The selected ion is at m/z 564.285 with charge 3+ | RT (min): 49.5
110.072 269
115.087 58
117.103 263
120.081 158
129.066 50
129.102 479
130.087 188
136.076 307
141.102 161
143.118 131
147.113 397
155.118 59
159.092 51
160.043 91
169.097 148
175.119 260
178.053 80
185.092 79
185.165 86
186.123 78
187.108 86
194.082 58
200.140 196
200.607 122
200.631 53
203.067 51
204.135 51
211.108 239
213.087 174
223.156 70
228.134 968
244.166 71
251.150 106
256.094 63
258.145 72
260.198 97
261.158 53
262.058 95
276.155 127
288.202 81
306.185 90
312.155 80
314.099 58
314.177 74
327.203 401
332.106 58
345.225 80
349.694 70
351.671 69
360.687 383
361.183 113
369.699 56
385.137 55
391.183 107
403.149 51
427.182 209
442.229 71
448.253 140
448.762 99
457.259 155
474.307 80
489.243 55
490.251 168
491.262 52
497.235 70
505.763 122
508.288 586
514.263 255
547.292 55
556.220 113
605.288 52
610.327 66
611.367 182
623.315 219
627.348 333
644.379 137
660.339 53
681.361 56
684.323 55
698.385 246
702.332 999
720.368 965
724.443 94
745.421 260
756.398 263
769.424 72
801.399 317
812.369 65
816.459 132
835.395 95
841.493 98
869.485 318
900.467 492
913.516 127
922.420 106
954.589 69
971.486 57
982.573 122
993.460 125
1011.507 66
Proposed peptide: KAE(+57.02)QLAASDPDYGLR
Confidence: toss-up, 55%
Other contenders: (+57.02)-KAEQLAASDPDYGLR - long shot, 15%
These differ only in where the modification sits.
Matched peaks (top candidate): 702.332 b13^2+; 720.368 y6; 508.288 y4; 360.687 y6^2+; 627.348 b5; 136.076 Y immonium; 175.119 y1; 514.263 b4; 698.385 b6; 623.315 y5; 200.140 b2; 993.460 y9; 922.420 y8; 835.395 y7; 288.202 y2; 345.225 y3; 185.092 b3-NH3^2+; 314.177 b5^2+; 769.424 b7; 349.694 b6^2+; 497.235 y9^2+; 610.327 b5-NH3; 971.486 b9; 681.361 b6-NH3; 491.262 y4-NH3

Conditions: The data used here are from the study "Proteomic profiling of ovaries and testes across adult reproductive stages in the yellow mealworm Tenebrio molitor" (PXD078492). The sample was sourced from Tenebrio molitor. The sample: material: ovary; time: 1 days post-eclosion. Digestion was done with trypsin. For these measurements the instrument was Q Exactive HF and fragmentation was done by HCD.